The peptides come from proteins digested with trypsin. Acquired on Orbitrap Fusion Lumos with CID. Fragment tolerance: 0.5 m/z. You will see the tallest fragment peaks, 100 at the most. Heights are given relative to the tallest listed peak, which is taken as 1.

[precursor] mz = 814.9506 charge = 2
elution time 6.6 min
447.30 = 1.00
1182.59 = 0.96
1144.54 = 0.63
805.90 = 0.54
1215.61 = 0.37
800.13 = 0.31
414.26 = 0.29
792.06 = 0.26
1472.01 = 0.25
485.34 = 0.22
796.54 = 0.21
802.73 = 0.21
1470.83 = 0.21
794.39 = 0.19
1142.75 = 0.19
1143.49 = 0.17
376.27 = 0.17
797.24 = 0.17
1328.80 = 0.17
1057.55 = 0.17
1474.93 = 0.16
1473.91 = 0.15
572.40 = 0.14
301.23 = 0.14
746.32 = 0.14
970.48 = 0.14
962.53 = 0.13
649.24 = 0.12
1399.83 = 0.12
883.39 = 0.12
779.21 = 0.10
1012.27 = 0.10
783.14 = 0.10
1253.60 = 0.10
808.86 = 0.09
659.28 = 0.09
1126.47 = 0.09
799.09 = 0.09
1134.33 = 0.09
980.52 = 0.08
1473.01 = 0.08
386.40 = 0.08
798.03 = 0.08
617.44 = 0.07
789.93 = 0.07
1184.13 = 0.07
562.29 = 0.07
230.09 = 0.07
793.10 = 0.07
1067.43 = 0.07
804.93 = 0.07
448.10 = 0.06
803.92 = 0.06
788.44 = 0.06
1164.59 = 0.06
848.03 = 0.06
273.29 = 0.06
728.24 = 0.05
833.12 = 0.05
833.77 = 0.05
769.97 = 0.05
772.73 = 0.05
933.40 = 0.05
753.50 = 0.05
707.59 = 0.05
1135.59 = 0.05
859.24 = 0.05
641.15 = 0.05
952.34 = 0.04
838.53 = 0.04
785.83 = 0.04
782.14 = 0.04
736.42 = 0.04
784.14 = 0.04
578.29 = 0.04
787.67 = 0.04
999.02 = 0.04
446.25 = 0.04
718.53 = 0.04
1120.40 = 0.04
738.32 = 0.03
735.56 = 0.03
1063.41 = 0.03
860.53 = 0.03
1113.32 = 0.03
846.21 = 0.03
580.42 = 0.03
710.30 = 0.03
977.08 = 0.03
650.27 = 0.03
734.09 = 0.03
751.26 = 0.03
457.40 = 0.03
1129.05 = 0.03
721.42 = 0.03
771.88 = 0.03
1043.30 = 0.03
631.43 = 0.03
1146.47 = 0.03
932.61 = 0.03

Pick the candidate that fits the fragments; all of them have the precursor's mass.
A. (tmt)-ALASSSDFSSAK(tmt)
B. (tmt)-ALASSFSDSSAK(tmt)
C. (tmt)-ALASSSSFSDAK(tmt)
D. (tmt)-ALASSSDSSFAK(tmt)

(tmt)-ALASSSSFSDAK(tmt), listed as C. Matched b and y ions stand at 16 for A, 15 for B, 22 for C and 16 for D.

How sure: 99%
Explained peaks:
mz,ion
447.30,y2
1182.59,b10
1144.54,y9
805.90,p-18^2
1215.61,y10
414.26,b2
485.34,b3
796.54,y5
376.27,y1
1328.80,y11
1057.55,y8
572.40,b4
301.23,b1
746.32,b6
970.48,y7
962.53,b8-18
649.24,y4
883.39,y6
1253.60,b11
659.28,b5
1126.47,y9-18
980.52,b8
386.40,a2
562.29,y3
1067.43,b9
1164.59,b10-18
273.29,a1
650.27,y4 M+1
457.40,a3